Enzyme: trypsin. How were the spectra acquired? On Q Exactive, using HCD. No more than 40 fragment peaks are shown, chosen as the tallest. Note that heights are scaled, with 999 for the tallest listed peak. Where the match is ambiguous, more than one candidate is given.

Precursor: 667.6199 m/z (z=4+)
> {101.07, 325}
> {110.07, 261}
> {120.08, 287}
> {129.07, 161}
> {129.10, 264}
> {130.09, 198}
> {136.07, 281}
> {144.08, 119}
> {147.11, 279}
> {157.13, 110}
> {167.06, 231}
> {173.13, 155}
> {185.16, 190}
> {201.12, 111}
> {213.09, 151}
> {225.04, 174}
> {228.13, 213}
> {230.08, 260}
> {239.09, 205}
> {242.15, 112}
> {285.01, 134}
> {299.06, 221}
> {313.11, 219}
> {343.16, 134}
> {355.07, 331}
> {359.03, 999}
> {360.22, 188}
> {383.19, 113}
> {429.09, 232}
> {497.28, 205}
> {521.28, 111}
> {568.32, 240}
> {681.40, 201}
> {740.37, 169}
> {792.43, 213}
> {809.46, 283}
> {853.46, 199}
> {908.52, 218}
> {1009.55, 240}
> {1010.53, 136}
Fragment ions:
| m/z | ion |
|---|---|
| 147.11 | y1 +K |
| 360.22 | y3 +NV |
| 497.28 | y4 +H |
| 568.32 | y5 +A |
| 681.40 | y6 +I |
| 809.46 | y7 +Q |
| 908.52 | y8 +V |
| 129.07 | b2 +GA |
| 242.15 | b3 +L |
| 129.10 | y1-H2O |
| 130.09 | y1-NH3 |
| 792.43 | y7-NH3 |
| 101.07 | a2 |
| 343.16 | int LND |
| 110.07 | Imm-H |
Possible peptides:
1. GALNDTVIGNHVIIDNLVQIAHNVK (weak, 45%)
2. GAINDTVIGNHVIIDNLVQIAHNVK (weak, 45%)
Precursor neutral mass: 2666.450 Da